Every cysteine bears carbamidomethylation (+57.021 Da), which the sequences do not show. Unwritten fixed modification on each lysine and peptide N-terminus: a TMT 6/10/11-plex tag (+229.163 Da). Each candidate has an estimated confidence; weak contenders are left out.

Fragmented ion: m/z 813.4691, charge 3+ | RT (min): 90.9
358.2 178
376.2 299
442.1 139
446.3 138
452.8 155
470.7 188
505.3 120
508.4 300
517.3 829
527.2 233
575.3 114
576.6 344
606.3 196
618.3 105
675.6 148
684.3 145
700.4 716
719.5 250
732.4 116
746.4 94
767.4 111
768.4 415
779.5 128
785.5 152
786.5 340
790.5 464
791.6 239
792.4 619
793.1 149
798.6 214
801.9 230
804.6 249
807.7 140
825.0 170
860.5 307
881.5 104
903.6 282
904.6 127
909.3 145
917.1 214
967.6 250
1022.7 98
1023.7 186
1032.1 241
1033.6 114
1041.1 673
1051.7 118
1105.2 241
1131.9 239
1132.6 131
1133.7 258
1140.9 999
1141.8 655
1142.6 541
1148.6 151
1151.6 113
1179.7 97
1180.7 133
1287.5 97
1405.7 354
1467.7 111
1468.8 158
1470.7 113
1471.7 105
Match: QFTLALGTTQDENGKK
Confidence in the match: 0.99
Mods: only the fixed ones | Intensity explained: 35% | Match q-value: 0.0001 | Observed mass: 2437.385 Da
Peaks accounted for: y5^2 = 517.3; y15^2 = 1041.1; b5 or y3 = 790.5; b11 = 1405.7; y12^2 = 860.5; y1 = 376.2; b6 = 903.6; b4 = 719.5; y14^2 = 967.6; b15^2 or y15-H2O^2 = 1032.1; y13^2 = 917.1; b3 = 606.3; b1 = 358.2; y11^2 or b13^2 = 825.0; y4^2 or b6^2 = 452.8; y6 = 1148.6; parent-H2O^3 = 807.7; y4 = 904.6; b2 = 505.3; y5 = 1033.6

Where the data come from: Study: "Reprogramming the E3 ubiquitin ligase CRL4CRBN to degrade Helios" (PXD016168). Material from Homo sapiens was analysed. The peptides come from proteins digested with trypsin. The measurements used Orbitrap Fusion Lumos as the mass spectrometer and CID for fragmentation. MS2 resolution: low (0.5 m/z tolerance).